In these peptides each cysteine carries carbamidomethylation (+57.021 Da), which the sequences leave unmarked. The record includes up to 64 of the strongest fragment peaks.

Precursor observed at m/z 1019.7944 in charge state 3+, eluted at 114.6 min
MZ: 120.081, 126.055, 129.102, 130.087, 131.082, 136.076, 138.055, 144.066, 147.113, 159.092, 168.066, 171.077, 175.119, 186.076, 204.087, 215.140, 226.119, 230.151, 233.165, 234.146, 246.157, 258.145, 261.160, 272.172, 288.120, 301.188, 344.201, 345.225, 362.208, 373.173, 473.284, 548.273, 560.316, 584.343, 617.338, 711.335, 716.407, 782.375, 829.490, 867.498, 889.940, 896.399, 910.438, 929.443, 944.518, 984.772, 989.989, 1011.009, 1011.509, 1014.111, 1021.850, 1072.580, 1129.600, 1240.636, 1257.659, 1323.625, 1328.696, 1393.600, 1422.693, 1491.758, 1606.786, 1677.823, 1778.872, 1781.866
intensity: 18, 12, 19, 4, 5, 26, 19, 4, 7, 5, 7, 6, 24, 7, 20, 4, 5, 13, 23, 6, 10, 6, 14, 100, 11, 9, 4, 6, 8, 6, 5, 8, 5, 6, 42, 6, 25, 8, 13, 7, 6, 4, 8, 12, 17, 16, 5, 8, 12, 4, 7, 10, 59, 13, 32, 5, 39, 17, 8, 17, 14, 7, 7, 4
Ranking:
#1 KATLELTYNWGTESDDSSYHNGNSDPR: 60%
Observed mass: 3056.361 Da
Ions assigned: 136.076 = immonium Y, 159.092 = immonium W, 175.119 = y1, 272.172 = y2, 288.120 = internal GTE, 301.188 = b3, 896.399 = y8, 1014.111 = p-NH3 3+, 1393.600 = b25 2+

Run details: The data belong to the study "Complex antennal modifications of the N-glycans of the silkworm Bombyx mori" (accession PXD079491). Sample: Bombyx mori. Sample conditions: extract: HILIC glycopeptide enrichment, trypsin in-solution digest. The digestion used trypsin. Acquisition: HCD on Q Exactive HF.